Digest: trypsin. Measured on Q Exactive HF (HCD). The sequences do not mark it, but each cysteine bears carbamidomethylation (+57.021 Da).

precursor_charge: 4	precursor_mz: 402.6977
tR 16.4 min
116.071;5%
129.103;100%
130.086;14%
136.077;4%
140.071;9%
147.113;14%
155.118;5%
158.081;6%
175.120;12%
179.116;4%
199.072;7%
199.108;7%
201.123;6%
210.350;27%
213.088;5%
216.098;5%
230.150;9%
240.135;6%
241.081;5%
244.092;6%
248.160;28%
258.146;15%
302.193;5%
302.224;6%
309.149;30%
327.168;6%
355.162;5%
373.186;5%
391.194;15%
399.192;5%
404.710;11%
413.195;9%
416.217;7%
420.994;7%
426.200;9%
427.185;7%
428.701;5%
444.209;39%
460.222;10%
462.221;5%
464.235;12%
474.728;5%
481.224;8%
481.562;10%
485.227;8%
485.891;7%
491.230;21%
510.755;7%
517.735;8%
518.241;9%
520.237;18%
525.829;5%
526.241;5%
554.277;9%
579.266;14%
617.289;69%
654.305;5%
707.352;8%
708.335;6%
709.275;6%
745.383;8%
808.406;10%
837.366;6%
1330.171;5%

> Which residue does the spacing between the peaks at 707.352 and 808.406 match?
The distance between the peaks is 101.054, which fits the residue mass of threonine (T), 101.048.

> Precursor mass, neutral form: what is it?
1606.762 Da; that is (m/z − 1.00728) times 4.

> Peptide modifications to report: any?
No modifications to list.

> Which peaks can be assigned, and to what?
{"y1-18": 129.103, "b4": 444.209, "y2": 248.160, "b2": 258.146, "y1": 147.113, "y5": 579.266, "y1-17": 130.086, "y4": 464.235, "y7(2+)": 404.710, "y7": 808.406, "y8-18(2+)": 460.222, "y9-17(2+) 13C": 518.241, "b4-18": 426.200, "a2": 230.150, "y6": 707.352, "y9-17(2+)": 517.735, "a4": 416.217, "b4-17": 427.185, "b6-18(2+)": 327.168, "b2-18": 240.135, "y2-17(2+)": 116.071, "b3-18": 355.162, "y9(2+)": 526.241, "b6-17": 654.305}

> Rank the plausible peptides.
KEDALNETKDSETK
Confidence: 90%

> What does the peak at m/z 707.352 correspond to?
The peak at m/z 707.352 comes from y6, that is, the last 6 residues (KDSETK), charge 1+.